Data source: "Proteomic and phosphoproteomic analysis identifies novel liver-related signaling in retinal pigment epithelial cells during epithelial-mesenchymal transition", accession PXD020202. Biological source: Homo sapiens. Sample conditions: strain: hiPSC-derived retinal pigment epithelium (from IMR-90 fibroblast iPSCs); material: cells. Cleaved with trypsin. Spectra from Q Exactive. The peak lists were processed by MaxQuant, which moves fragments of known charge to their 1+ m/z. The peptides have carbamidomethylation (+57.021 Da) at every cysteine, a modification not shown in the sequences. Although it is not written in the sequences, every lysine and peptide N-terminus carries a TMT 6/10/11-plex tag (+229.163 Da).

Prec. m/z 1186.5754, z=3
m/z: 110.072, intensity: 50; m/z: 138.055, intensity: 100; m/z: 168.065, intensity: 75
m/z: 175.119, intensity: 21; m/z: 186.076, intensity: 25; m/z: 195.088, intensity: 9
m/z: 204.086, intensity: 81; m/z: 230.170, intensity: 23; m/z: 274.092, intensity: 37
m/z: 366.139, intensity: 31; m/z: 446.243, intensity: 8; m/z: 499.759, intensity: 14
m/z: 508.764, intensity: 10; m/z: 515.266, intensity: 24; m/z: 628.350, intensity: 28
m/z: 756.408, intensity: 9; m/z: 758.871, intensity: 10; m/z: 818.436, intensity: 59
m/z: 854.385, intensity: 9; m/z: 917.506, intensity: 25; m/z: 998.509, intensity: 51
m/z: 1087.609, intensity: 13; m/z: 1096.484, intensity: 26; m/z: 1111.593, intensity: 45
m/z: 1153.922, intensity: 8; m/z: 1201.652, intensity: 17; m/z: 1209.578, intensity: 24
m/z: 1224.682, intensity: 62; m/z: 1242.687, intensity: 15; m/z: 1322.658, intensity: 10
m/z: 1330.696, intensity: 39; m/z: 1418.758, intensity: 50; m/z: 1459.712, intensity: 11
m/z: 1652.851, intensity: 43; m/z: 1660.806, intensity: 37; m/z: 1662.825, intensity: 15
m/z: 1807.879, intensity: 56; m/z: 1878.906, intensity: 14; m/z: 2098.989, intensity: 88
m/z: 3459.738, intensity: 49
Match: SES(ph)LQQNLLHGYAFSQDENGIVSQSEVIR
Confidence: leaning, 80%
Other candidates: S(ph)ESLQQNLLHGYAFSQDENGIVSQSEVIR [doubtful, 15%]
Protein match: Phospholipid-transporting ATPase IA (ATP8A1, Q9Y2Q0)
Location: 1124-1152
Precursor neutral mass: 3556.704 Da
Fragment annotation (best match): y19+ 2098.989, b9-H3PO4+ 1224.682, y7+ 818.436, y16+ 1807.879, b7-H3PO4+ 998.509, Imm-H 110.072, b11-H3PO4+ 1418.758, b8-H3PO4+ 1111.593, b13-H3PO4+ 1652.851, y12+ 1330.696, y15+ 1660.806, b4-H3PO4+ 628.350, b7+ 1096.484, y8+ 917.506, b8+ 1209.578, b3-H3PO4+ 515.266, intact tag 230.170, y1+ 175.119, y11+ 1201.652, y17+ 1878.906, y10+ 1087.609, b10+ 1459.712, b11++ 758.871, b9+ 1322.658, b5-H3PO4+ 756.408, b5+ 854.385, int HG 195.088, precursor-H3PO4+++ 1153.922, b2+ 446.243